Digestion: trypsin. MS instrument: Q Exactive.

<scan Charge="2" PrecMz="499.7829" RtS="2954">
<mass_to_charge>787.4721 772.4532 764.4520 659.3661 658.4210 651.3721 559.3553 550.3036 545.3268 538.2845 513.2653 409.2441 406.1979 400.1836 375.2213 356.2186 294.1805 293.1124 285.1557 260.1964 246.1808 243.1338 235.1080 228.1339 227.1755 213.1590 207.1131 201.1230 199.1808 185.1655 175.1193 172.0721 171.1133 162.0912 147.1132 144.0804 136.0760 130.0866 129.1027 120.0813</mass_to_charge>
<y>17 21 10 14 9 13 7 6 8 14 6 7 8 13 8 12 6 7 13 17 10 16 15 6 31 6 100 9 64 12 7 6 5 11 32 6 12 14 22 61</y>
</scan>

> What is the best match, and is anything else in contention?
SFLIEYVK 0.99

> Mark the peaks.
120.0813 Imm-F; 129.1027 y1-H2O; 130.0866 y1-NH3; 136.0760 Imm-Y; 147.1132 y1; 199.1808 LI-CO internal; 207.1131 a2; 227.1755 LI internal; 235.1080 b2; 243.1338 IE internal; 246.1808 y2; 293.1124 EY internal; 356.2186 LIE internal; 406.1979 IEY internal; 409.2441 y3; 538.2845 y4; 651.3721 y5; 764.4520 y6

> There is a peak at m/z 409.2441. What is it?
m/z: 409.2441 | Ion: y3 | Description: the last 3 residues (YVK), charge 1+

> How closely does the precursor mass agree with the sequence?
The deviation from the calculated m/z of 499.7815 is +2.8 ppm.

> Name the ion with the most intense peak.
Assignment for m/z 207.1131: a2, i.e. the first 2 residues (SF), charge 1+, minus CO.

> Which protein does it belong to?
Uncharacterized protein (TPE_0441, S5ZK42, Treponema pedis), residues 348 to 355.